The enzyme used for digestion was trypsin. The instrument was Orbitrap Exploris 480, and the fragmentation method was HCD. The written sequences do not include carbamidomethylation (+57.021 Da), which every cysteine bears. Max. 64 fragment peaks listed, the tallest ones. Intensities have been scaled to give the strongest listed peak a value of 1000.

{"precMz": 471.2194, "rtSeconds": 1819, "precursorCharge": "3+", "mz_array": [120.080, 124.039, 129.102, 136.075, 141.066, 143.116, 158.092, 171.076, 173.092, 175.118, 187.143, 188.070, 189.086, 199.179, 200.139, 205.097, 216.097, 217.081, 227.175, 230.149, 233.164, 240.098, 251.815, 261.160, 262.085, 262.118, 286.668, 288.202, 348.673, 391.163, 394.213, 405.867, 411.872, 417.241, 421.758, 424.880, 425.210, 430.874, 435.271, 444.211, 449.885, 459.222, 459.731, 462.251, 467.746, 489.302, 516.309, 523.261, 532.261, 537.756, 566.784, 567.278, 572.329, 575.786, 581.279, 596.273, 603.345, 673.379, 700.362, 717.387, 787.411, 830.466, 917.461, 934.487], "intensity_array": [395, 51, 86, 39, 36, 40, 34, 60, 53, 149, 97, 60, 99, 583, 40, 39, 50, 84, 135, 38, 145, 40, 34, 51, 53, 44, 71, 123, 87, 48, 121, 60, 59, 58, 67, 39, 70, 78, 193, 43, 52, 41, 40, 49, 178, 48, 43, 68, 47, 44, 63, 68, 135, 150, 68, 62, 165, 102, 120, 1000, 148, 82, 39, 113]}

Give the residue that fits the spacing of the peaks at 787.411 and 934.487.
The separation is 147.076, consistent with phenylalanine (F) at residue mass 147.068.

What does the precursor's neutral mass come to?
1410.636 Da, obtained as 3 × (m/z − 1.00728).

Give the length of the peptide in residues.
Residue count: 12.

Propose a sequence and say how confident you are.
GGM[Oxidation]SEFNTHFIR (very strong, 99%)

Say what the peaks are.
- 175.118: y1
- 288.202: y2
- 435.271: y3
- 572.329: y4
- 286.668: y4(2+)
- 673.379: y5
- 787.411: y6
- 394.213: y6(2+)
- 934.487: y7
- 467.746: y7(2+)
- 532.261: y8(2+)
- 575.786: y9(2+)
- 262.085: b3
- 158.092: y1-17
- 917.461: y7-17
- 523.261: y8-18(2+)
- 566.784: y9-18(2+)
- 449.885: precursor-64(3+)
- 391.163: internal-EFN
- 120.080: F immonium

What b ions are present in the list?
b3.

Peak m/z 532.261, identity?
At m/z 532.261: y8(2+), corresponding to the last 8 residues (EFNTHFIR), charge 2+.

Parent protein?
Transcriptional regulator ATRX homolog (xnp-1, Q9U7E0), residues 1296 to 1307.